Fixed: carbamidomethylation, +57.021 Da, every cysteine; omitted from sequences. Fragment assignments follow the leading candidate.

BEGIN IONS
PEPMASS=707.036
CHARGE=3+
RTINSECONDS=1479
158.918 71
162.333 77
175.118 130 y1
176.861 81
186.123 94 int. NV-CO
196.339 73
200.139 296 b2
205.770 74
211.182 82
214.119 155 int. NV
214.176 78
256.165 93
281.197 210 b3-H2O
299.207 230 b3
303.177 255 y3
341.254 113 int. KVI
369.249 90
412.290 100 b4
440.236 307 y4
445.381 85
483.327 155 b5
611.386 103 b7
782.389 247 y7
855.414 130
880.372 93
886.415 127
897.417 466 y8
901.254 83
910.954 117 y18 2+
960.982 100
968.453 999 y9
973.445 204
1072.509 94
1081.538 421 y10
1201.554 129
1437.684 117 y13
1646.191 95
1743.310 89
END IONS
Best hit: AKVIAGAANNQLADENVHGAR [99%]
Explained intensity: 70% | Protein match: Leucine dehydrogenase (Fjoh_2201, A5FHT8) | Species: Flavobacterium johnsoniae | Order not fixed by the main ion series: A1-K2, G6-A7, N9-Q11, E15-V17, G19-A20

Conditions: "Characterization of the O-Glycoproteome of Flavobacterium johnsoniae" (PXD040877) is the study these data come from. Species: Flavobacterium johnsoniae UW101. The sample was digested using trypsin. MS instrument: Orbitrap Fusion Lumos.